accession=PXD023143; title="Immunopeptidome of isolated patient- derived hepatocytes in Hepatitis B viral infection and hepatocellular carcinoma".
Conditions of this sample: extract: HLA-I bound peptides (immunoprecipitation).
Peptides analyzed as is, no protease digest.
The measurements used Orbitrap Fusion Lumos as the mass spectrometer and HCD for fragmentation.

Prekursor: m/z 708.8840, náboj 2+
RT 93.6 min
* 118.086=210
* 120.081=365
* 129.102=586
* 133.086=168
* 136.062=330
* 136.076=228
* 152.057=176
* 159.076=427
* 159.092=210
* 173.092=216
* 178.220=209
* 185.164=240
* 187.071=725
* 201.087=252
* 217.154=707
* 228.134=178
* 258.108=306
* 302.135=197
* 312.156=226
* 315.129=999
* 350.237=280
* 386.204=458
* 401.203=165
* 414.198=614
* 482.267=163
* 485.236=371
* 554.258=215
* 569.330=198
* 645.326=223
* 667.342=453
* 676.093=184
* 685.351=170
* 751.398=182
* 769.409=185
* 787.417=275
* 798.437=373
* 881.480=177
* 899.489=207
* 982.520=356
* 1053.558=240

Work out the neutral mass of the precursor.
Taking the proton mass 1.00728 off the m/z and then multiplying by 2 gives 1415.753 Da.

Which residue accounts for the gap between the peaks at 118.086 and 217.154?
The observed gap, 99.068, agrees with the residue mass of valine (V), 99.068.

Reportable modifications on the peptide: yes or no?
No, none to report.

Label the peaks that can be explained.
y1 +V at 118.09 | y2 +V at 217.15 | b2 +DA at 187.07 | b3 +A at 258.11 | b4 +G at 315.13 | b5 +V at 414.20 | b6 +A at 485.24 | b8 +SL at 685.35 | b9 +L at 798.44 | b10 +T at 899.49 | b7-H2O at 554.26 | b8-H2O at 667.34 | b10-H2O at 881.48 | b11-H2O at 982.52 | b12-H2O at 1053.56 | a2 at 159.08 | a5 at 386.20 | int TA at 173.09 | int AE at 201.09 | int AGV at 228.13 | int TAE at 302.14 | int TAEV at 401.20

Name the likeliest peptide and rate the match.
DAAGVASLLTTAEVV, 99%